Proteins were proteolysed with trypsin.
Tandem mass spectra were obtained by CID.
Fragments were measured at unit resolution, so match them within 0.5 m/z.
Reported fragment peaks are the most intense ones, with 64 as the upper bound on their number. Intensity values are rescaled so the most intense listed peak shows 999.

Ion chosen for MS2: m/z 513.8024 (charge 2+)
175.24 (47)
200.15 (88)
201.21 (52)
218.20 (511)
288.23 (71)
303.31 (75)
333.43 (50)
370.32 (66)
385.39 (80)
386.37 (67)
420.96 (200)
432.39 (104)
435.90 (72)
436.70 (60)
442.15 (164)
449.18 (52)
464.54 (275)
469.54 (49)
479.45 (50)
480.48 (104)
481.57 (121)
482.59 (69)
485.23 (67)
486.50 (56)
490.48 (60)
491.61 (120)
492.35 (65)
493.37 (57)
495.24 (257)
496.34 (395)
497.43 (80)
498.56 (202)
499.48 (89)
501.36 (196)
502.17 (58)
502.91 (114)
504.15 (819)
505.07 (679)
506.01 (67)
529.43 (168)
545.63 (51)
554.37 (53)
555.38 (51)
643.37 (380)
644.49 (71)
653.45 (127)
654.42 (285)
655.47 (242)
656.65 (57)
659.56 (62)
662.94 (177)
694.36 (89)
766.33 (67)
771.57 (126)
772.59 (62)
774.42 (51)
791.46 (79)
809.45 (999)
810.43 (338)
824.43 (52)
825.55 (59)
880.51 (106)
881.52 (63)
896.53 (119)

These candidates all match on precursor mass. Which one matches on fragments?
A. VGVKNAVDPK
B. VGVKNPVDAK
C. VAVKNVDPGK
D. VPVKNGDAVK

B. Matches (b and y ions) = 8 for A, 13 for B, 2 for C and 3 for D.

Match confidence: 0.99
Labelled peaks: 218.20 is y2 | 333.43 is y3 | 432.39 is y4 | 529.43 is y5 | 643.37 is y6 | 771.57 is y7 | 435.90 is y8++ | 464.54 is y9++ | 498.56 is b5 | 694.36 is b7 | 809.45 is b8 | 880.51 is b9 | 200.15 is y2-H2O | 480.48 is b5-H2O | 791.46 is b8-H2O | 499.48 is b5 isotope | 644.49 is y6 isotope | 772.59 is y7 isotope | 810.43 is b8 isotope | 881.52 is b9 isotope